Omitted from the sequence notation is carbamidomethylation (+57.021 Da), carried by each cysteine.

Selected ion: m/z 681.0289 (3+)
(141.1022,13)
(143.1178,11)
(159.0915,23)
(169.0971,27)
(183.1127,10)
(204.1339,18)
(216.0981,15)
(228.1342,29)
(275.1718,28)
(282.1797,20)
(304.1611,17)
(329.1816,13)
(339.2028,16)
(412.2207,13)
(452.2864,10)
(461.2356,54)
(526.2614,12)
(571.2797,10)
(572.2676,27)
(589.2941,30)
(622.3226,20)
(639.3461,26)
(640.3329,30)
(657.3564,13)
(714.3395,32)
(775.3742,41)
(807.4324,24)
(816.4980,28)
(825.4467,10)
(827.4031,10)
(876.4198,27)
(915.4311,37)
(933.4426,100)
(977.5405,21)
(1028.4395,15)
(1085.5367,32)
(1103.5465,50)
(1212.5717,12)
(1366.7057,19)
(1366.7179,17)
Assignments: 141.1022 int(PA-28) | 159.0915 W immonium | 169.0971 int(PA) | 204.1339 y2 | 216.0981 int(NT) | 228.1342 b2 | 275.1718 y3 | 282.1797 int(IPA) | 329.1816 b3 | 339.2028 int(PAIG) | 452.2864 int(PAIGL) | 461.2356 y5 | 526.2614 b6-18 | 571.2797 y6-18 | 572.2676 y6-17 | 589.2941 y6 | 639.3461 b7-18 | 640.3329 b7-17 | 657.3564 b7 | 775.3742 y7 | 807.4324 b9-18 | 825.4467 b9 | 876.4198 y8 | 915.4311 y9-18 | 933.4426 y9 | 977.5405 b11-18 | 1085.5367 y11-18 | 1103.5465 y11 | 1366.7057 y14-18
Suggested sequence: LNTGASIPAIGLGTWQGEAGK, 99%
PTMs: none | Theoretical neutral mass: 2040.0640 Da | Protein match: NADP-dependent oxidoreductase domain-containing protein (BJF96_g9469, A0A2J8DSQ4) | Species: Verticillium dahliae | Precursor neutral mass: 2040.065 Da | Residues the ladder does not order: L1-N2, G4-I7, P8-A9, G11-L12, G17-E18, G20-K21

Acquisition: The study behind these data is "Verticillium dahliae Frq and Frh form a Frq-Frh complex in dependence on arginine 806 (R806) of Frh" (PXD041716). The material is from Verticillium dahliae JR2. The digest was prepared with trypsin. MS used: Q Exactive HF. Charge deconvolution was applied to those fragments whose charge was readable.